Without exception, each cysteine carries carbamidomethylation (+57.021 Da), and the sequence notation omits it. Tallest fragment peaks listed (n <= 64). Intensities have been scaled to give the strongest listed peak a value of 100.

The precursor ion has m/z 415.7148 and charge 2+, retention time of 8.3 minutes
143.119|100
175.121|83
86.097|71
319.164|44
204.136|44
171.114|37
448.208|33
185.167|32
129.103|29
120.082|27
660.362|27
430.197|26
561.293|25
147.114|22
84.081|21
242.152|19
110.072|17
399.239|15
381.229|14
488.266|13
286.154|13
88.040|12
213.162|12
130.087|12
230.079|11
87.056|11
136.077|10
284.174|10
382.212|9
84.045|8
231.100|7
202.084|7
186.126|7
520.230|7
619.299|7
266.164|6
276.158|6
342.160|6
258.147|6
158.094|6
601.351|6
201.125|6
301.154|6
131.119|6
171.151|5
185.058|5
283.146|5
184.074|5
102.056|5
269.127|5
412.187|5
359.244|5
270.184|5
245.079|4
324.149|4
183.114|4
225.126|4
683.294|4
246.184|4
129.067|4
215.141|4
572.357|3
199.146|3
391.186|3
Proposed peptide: NDIGFHK, long shot
Precursor neutral mass: 829.415 Da
Fragment assignments:
143.119|100 <none>
175.121|83 <none>
86.097|71 <imm L/I>
319.164|44 <none>
204.136|44 <none>
171.114|37 <none>
448.208|33 <none>
185.167|32 <none>
129.103|29 <y1-H2O>
120.082|27 <imm F>
660.362|27 <none>
430.197|26 <none>
561.293|25 <none>
147.114|22 <y1>
84.081|21 <imm K-NH3>
242.152|19 <none>
110.072|17 <imm H>
399.239|15 <none>
381.229|14 <none>
488.266|13 <y4>
286.154|13 <none>
88.040|12 <imm D>
213.162|12 <none>
130.087|12 <y1-NH3>
230.079|11 <b2>
87.056|11 <a1>
136.077|10 <none>
284.174|10 <y2>
382.212|9 <none>
84.045|8 <none>
231.100|7 <none>
202.084|7 <a2>
186.126|7 <none>
520.230|7 <none>
619.299|7 <none>
266.164|6 <y2-H2O>
276.158|6 <none>
342.160|6 <internal GFH>
258.147|6 <none>
158.094|6 <none>
601.351|6 <y5>
201.125|6 <none>
301.154|6 <none>
131.119|6 <none>
171.151|5 <none>
185.058|5 <none>
283.146|5 <none>
184.074|5 <none>
102.056|5 <none>
269.127|5 <none>
412.187|5 <none>
359.244|5 <none>
270.184|5 <none>
245.079|4 <none>
324.149|4 <none>
183.114|4 <none>
225.126|4 <none>
683.294|4 <none>
246.184|4 <none>
129.067|4 <none>
215.141|4 <none>
572.357|3 <none>
199.146|3 <none>
391.186|3 <none>

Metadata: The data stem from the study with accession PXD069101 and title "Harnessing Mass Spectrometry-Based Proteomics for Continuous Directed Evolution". The sample material stems from Saccharomyces cerevisiae. Sample conditions: method: nano C18 LC, Orbitrap Fusion DDA, label-free. The digestion used trypsin. The fragmentation method was HCD.